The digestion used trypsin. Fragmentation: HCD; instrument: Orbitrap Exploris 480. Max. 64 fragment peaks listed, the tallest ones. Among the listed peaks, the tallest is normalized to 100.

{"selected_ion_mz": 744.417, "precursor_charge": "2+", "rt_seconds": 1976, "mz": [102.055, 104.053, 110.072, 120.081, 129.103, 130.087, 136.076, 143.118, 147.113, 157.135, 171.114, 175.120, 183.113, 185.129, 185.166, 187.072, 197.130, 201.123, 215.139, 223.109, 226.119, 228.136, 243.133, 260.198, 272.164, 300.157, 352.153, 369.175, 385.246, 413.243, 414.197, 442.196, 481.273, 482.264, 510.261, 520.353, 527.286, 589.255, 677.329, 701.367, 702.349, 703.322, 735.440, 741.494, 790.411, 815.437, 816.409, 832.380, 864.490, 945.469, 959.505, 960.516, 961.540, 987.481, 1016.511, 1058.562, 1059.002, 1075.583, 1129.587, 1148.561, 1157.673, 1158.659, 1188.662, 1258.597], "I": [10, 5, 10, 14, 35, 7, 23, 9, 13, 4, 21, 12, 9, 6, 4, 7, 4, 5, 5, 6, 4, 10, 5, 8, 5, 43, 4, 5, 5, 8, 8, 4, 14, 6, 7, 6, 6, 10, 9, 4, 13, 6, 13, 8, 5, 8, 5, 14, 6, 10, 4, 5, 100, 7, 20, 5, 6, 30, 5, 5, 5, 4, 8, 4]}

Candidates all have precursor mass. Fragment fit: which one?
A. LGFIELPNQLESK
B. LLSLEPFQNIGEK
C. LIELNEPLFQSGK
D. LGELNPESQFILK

LGELNPESQFILK, listed as D. Matched b and y ions by option: 3 for A, 1 for B, 2 for C and 13 for D.

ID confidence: high
Fragment ions:
Imm-E	102.06
Imm-F	120.08
y1-H2O	129.10
y1-NH3	130.09
a2	143.12
y1	147.11
b2	171.11
internal GE	187.07
internal EL-CO	215.14
internal LN	228.14
internal EL	243.13
y2	260.20
a3	272.16
b3	300.16
a4	385.25
b4	413.24
internal GELN	414.20
internal PESQ	442.20
y8²⁺	481.27
b5-NH3	510.26
y4	520.35
b5	527.29
internal PESQFI	702.35
y6	735.44
y7	864.49
y8	961.54
y9-NH3	1058.56
y9	1075.58
y10	1188.66
Further peaks fit a co-eluting peptide: MGVALALGDDIDAAR, charge 2, m/z 744.39; its peaks: y1 175.12, y8 832.38, y9 945.47, y10 1016.51, y11 1129.59